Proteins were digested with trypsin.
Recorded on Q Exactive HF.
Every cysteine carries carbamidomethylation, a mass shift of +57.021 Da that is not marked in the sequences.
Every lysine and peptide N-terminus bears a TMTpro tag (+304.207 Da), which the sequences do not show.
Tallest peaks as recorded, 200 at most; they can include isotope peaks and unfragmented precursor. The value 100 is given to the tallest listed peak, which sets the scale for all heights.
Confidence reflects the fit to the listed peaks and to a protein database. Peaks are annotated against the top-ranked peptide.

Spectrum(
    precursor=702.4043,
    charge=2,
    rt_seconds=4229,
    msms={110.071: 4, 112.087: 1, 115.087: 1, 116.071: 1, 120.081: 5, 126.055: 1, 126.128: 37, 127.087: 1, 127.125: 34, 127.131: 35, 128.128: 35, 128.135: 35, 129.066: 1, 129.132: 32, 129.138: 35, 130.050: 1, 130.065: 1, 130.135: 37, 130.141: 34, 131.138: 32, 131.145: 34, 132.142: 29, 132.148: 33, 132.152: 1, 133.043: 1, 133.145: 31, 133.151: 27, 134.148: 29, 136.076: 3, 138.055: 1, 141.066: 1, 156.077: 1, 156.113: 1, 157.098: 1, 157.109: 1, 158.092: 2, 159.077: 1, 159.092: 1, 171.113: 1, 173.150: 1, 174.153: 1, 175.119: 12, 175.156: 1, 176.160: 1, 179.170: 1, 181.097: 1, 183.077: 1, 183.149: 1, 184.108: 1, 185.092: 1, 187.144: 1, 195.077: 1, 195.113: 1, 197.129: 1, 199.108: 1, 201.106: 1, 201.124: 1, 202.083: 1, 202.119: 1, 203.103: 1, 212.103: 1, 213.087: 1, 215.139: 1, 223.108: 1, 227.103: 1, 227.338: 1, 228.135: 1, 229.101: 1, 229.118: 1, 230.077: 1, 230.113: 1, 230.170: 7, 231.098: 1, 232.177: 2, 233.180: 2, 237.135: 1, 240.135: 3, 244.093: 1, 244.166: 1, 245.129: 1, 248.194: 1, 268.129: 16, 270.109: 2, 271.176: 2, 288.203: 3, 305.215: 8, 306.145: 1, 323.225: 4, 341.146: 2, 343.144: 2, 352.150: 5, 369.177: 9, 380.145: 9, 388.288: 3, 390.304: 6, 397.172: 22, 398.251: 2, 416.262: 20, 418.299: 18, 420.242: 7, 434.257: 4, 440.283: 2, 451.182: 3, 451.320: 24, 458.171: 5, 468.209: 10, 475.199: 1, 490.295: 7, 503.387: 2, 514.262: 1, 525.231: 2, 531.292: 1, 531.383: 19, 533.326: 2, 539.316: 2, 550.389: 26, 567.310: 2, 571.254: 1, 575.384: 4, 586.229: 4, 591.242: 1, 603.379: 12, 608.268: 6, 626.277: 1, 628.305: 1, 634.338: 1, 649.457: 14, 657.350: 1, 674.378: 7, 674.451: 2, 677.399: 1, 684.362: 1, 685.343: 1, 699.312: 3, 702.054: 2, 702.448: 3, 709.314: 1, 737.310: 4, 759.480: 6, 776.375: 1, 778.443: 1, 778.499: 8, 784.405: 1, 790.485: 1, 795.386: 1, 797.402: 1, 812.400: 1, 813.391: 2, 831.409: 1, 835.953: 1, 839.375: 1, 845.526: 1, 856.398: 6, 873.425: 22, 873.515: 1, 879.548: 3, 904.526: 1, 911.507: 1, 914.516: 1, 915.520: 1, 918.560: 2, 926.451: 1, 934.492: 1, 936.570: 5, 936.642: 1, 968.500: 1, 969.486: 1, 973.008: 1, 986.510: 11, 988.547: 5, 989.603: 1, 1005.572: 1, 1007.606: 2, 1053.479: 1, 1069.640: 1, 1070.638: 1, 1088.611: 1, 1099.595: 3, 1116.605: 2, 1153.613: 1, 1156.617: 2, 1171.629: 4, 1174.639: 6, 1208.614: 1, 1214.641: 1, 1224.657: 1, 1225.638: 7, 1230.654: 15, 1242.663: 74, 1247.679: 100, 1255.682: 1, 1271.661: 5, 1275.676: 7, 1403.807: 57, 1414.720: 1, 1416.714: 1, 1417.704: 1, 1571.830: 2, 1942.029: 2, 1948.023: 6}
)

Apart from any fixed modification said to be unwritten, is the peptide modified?
None to report.

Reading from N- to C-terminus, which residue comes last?
Arginine (R).

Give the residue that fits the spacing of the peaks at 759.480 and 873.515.
That is a gap of 114.035, so it matches asparagine (N) (residue mass 114.043).

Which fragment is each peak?
112.087 Imm-R-NH3 | 126.128 reporter ion | 127.125 reporter ion | 127.131 reporter ion | 128.128 reporter ion | 128.135 reporter ion | 129.132 reporter ion | 129.138 reporter ion | 130.135 reporter ion | 130.141 reporter ion | 131.138 reporter ion | 131.145 reporter ion | 132.142 reporter ion | 132.148 reporter ion | 132.152 reporter ion | 133.145 reporter ion | 133.151 reporter ion | 134.148 reporter ion | 157.109 y1-H2O | 158.092 y1-NH3 | 175.119 y1 | 271.176 y2-NH3 | 288.203 y2 | 305.215 cleaved tag | 390.304 a1 | 398.251 y3-H2O | 416.262 y3 | 418.299 b1 | 503.387 a2 | 514.262 y4-NH3 | 531.292 y4 | 531.383 b2 | 628.305 y5-NH3 | 759.480 b4 | 776.375 y6 | 845.526 a5 | 856.398 y7-NH3 | 873.425 y7 | 873.515 b5 | 968.500 y8-H2O | 969.486 y8-NH3 | 986.510 y8 | 988.547 b6 | 1088.611 a7 | 1116.605 b7 | 1403.807 precursor

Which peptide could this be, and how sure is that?
  LLPMNDQIR [99%]

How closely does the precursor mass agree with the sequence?
A theoretical m/z of 702.4036 puts the error at +1.0 ppm.

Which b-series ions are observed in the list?
b1, b2, b4, b5, b6 and b7.

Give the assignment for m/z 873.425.
m/z 873.425 = y7; the last 7 residues (PMNDQIR), charge 1+.

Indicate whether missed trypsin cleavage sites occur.
The peptide contains none.